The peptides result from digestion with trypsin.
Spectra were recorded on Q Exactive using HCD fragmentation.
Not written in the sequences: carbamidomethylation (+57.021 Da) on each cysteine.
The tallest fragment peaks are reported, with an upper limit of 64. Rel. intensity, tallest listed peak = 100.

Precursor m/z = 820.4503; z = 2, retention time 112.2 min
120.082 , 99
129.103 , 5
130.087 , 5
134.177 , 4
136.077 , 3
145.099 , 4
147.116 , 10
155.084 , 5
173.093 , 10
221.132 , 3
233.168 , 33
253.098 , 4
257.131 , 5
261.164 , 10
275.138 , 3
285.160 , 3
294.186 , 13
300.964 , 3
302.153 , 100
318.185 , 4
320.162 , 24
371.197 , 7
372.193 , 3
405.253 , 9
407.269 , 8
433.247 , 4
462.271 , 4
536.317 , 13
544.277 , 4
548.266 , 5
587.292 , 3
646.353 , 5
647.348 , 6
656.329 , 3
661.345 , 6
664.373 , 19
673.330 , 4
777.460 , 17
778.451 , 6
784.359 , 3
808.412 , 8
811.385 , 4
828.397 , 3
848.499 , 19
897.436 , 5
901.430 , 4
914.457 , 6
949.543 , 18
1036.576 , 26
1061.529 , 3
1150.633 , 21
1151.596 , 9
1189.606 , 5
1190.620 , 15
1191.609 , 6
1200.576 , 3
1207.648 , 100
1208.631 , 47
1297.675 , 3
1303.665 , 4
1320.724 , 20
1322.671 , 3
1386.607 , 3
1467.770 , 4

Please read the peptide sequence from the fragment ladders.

The uncharged mass of the precursor at m/z 820.4503 (2+) is 1638.886 Da.

y series, C-terminal residue first, counted from water plus a proton (19.018):
y1 147.116: +128.098 = K
y2 294.186: +147.070 = F
y3 407.269: +113.083 = L/I
y4 536.317: +129.048 = E
y5 664.373: +128.056 = Q
y6 777.460: +113.087 = L/I
y7 848.499: +71.039 = A
y8 949.543: +101.044 = T
y9 1036.576: +87.033 = S
y10 1150.633: +114.057 = N
y11 1207.648: +57.015 = G
y12 1320.724: +113.076 = L/I
The last y ion falls 319.17 short of MH+, which corresponds to maybe R + Y; order not shown

The b ladder begins at 1.007 (a proton) and is read from the N-terminus:
b2 173.093: +172.086 = maybe A + T; order not shown
b3 320.162: +147.069 = F
b4 433.247: +113.085 = L/I

Combined: (172.086 Da)FLGNSTALQELFK. These steps give only the mass of each gap. Any L could be I.

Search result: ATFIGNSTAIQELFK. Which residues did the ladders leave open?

Gap 172.086 -> AT (172.085)
The peptide's calculated mass is 1638.862 Da.

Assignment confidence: 99%
Interpreted peaks: imm(F) = 120.082 | y1-H2O = 129.103 | y1-NH3 = 130.087 | a2 = 145.099 | y1 = 147.116 | b2-H2O = 155.084 | b2 = 173.093 | internal-FI-CO = 233.168 | internal-FI = 261.164 | internal-IGN = 285.160 | y2 = 294.186 | b3-H2O = 302.153 | internal-FIG = 318.185 | b3 = 320.162 | internal-IQE = 371.197 | internal-IGNS = 372.193 | a4 = 405.253 | y3 = 407.269 | b4 = 433.247 | y4 = 536.317 | b6-NH3 = 587.292 | y5-H2O = 646.353 | y5-NH3 = 647.348 | y5 = 664.373 | b7-H2O = 673.330 | y6 = 777.460 | y7 = 848.499 | y8 = 949.543 | y9 = 1036.576 | y10 = 1150.633 | y11-H2O = 1189.606 | y11-NH3 = 1190.620 | y11 = 1207.648 | y12 = 1320.724 | y13 = 1467.770